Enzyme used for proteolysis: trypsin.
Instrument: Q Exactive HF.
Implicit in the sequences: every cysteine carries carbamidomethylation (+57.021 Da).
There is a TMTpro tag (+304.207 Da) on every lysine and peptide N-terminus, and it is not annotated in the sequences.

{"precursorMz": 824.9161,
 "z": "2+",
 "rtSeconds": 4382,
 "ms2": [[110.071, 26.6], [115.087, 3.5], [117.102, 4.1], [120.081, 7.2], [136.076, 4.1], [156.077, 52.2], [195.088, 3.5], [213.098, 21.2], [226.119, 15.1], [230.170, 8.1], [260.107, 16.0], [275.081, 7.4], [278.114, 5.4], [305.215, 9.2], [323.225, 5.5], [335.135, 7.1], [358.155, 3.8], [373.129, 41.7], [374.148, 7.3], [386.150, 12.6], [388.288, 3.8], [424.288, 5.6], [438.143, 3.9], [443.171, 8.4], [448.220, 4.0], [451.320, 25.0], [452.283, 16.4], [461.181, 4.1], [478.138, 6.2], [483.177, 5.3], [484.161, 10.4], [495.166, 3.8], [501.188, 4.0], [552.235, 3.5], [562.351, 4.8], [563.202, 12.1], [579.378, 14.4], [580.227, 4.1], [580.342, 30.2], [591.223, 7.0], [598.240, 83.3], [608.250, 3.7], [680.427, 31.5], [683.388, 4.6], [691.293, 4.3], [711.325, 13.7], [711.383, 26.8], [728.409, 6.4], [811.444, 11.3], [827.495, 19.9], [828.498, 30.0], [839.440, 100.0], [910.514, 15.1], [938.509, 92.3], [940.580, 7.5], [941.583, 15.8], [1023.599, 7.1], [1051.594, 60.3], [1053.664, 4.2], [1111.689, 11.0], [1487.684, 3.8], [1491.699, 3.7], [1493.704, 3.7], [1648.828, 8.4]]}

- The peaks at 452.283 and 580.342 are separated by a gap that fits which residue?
  A gap of 128.059 fits glutamine (Q), residue mass 128.059.

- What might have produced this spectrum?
  FQMQVLPQCGH
Reliability: 99%

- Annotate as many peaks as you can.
  839.440: b(4), 938.509: b(5), 598.240: y(5), 1051.594: b(6), 156.077: y(1), 373.129: y(3), 580.342: b(2), 711.383: b(3), 110.071: H immonium, 213.098: y(2), 452.283: b(1), 260.107: internal QM, 226.119: internal PQ, 910.514: a(5), 711.325: y(6), 386.150: internal PQC, 811.444: a(4), 484.161: y(4)-NH3, 305.215: tag ion, 443.171: internal PQCG, 1648.828: parent, 120.081: F immonium, 1023.599: a(6), 424.288: a(1), 483.177: y(4)-H2O, 683.388: a(3), 501.188: y(4), 195.088: y(2)-H2O

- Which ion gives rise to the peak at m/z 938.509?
  m/z 938.509 is labelled b(5), which refers to the first 5 residues (FQMQV), charge 1+.

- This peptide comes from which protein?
  Protein phosphatase methylesterase 1 (Ppme1, Q4FZT2), residues 339 to 349.

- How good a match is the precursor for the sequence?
  Referenced to the computed m/z of 824.9166, the error is -0.6 ppm.

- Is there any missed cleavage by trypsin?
  None were missed.